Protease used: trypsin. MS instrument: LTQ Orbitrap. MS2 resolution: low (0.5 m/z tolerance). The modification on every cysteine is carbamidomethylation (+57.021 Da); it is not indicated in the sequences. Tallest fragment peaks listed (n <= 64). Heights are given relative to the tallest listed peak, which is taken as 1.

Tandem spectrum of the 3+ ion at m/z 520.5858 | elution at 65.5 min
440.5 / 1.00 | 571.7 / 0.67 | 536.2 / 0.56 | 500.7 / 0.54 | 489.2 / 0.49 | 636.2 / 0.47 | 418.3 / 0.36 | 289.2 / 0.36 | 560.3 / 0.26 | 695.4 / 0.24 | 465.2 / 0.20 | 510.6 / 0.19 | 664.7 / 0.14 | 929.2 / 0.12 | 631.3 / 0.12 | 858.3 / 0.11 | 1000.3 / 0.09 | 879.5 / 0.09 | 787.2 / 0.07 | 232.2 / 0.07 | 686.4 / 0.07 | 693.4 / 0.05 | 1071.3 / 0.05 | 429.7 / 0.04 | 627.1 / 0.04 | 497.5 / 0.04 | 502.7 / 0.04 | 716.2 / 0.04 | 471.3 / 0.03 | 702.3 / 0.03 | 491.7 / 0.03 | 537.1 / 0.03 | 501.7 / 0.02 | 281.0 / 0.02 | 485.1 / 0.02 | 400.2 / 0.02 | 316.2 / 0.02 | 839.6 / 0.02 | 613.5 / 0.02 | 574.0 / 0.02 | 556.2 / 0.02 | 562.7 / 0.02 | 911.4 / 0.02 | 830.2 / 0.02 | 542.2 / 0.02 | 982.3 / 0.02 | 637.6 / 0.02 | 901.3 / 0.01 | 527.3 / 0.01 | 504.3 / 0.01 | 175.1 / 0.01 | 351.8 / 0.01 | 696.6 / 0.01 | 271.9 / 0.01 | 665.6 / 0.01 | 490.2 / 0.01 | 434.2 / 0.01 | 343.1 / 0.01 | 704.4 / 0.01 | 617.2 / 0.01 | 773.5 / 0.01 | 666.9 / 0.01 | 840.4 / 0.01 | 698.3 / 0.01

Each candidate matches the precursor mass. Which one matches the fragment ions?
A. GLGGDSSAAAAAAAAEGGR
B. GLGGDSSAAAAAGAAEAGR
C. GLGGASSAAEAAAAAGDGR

A (GLGGDSSAAAAAAAAEGGR).

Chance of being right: 0.98
Matched peaks: 232.2: y_2+, 289.2: y_3+, 418.3: y_4+, 429.7: b_11++, 465.2: b_12++, 471.3: y_5-H2O+, 489.2: y_5+, 490.2: y_5+ isotope, 491.7: b_13-H2O++, 500.7: b_13++, 536.2: b_14++, 560.3: y_6+, 571.7: b_15++, 631.3: y_7+, 636.2: b_16++, 664.7: b_17++, 686.4: y_17-H2O++, 693.4: b_18++, 695.4: y_17++, 702.3: y_8+, 716.2: b_9+, 787.2: b_10+, 858.3: b_11+, 929.2: b_12+, 1000.3: b_13+, 1071.3: b_14+